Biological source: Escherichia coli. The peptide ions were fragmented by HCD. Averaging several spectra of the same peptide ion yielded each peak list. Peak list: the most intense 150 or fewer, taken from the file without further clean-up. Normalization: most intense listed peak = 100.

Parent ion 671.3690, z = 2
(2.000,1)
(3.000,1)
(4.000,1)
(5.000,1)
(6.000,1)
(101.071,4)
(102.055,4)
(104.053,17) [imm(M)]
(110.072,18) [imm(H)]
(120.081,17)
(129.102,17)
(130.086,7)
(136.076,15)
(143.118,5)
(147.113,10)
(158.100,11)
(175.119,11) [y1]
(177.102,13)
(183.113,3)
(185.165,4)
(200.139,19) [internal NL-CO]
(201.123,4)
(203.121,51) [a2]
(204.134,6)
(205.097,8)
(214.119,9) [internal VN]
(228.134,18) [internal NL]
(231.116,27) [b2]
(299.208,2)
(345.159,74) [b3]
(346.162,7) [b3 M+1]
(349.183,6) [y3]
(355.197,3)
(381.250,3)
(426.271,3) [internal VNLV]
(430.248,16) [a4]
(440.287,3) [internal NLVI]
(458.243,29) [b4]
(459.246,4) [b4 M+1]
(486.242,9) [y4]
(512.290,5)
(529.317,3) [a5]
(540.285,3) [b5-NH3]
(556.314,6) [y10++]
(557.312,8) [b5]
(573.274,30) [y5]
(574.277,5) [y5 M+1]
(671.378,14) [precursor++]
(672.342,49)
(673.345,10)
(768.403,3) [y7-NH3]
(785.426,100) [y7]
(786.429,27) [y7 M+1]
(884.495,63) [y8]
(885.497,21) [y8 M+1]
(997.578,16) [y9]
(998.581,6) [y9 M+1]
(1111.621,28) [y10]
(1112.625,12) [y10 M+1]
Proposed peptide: MVNLVIVSHSSR (0.99)
Elemental formula: C57H100N18O17S
Bond coverage: 8 of 11
From protein: PEP-dependent dihydroxyacetone kinase, phosphoryl donor subunit DhaM (dhaM, P37349)
Taxon: Escherichia coli